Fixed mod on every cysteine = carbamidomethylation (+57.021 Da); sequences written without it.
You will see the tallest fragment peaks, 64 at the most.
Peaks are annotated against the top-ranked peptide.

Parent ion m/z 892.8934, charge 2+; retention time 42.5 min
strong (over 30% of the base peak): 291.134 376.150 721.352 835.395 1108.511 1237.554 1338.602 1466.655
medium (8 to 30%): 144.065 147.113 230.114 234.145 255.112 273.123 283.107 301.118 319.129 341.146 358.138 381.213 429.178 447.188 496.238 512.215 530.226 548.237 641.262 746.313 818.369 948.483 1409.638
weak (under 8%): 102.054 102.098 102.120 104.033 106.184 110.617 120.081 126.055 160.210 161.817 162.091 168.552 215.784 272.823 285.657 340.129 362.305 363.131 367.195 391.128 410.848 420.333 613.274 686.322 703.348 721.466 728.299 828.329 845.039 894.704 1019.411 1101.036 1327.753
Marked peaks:
  102.054 Imm-E
  120.081 Imm-F
  144.065 a1
  147.113 y1
  230.114 internal-GAT
  234.145 y2
  291.134 a2
  301.118 b2-H2O
  319.129 b2
  341.146 internal-PQD
  358.138 b3-H2O
  376.150 b3
  381.213 y3
  391.128 internal-TEC
  429.178 b4-H2O
  447.188 b4
  496.238 y4
  530.226 b5-H2O
  548.237 b5
  703.348 y6-H2O
  721.352 y6
  818.369 y7-NH3
  835.395 y7
  948.483 y8
  1108.511 y9
  1237.554 y10
  1338.602 y11
  1409.638 y12
  1466.655 y13
Proposed sequence: [Acetyl]-EFGATECINPQDFSK - 99%
PTMs: acetylation on the N-terminus
Chemical formula: C77H113N19O28S
Explained intensity: 78%
Source protein: Alcohol dehydrogenase class-3 (ADH5, P11766)
Organism: Homo sapiens
Precursor neutral mass: 1783.772 Da
Order not fixed by the main ion series: E1-F2, P10-Q11

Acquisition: The sample analysed here came from Homo sapiens. Peptides were produced with trypsin as the protease. Fragmentation: HCD.